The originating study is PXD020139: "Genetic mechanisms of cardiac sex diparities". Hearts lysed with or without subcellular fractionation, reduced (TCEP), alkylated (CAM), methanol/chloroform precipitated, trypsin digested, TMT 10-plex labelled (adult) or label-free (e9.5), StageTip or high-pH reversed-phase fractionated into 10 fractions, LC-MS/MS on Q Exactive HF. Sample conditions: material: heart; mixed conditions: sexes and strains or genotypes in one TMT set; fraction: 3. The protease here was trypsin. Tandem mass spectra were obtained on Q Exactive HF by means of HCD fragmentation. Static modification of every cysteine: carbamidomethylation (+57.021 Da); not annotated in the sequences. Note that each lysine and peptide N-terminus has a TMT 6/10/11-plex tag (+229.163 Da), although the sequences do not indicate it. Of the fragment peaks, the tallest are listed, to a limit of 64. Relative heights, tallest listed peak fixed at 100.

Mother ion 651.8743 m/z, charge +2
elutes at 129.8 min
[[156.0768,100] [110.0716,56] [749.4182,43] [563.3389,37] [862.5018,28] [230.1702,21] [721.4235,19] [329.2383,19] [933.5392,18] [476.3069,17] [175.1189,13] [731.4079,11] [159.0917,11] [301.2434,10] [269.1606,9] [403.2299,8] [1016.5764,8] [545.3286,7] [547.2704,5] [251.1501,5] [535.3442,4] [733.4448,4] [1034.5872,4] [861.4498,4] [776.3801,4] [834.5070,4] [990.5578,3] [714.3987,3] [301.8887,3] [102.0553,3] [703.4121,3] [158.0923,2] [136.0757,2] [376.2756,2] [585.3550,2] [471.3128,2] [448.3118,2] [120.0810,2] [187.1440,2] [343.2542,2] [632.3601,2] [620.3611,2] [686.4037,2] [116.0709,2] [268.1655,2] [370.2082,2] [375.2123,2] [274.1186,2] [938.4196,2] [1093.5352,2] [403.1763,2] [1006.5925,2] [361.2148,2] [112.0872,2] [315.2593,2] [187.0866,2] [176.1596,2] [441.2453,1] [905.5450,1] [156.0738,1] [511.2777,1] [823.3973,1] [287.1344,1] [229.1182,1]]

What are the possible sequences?
VFSWLATLH
Match confidence: firm, 99%
Other contenders: none in contention

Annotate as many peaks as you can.
y1 = 156.0768 | y2 = 269.1606 | y3 = 370.2082 | y4 = 441.2453 | b1 = 329.2383 | b2 = 476.3069 | b3 = 563.3389 | b4 = 749.4182 | b5 = 862.5018 | b6 = 933.5392 | b7 = 1034.5872 | y2-H2O = 251.1501 | b3-H2O = 545.3286 | b4-H2O = 731.4079 | b7-H2O = 1016.5764 | a1 = 301.2434 | a2 = 448.3118 | a3 = 535.3442 | a4 = 721.4235 | a5 = 834.5070 | a6 = 905.5450 | a7 = 1006.5925 | int. SW = 274.1186 | imm. H = 110.0716 | imm. F = 120.0810 | imm. W = 159.0917 | intact tag = 230.1702

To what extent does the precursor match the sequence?
+0.4 ppm, based on a calculated m/z of 651.8740.

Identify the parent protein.
Cytochrome c oxidase subunit 1 (Mtco1, P00397), residues 320 to 328; it is shared, with other genes numbering 3.

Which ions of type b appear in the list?
b1, b2, b3, b4, b5, b6 and b7.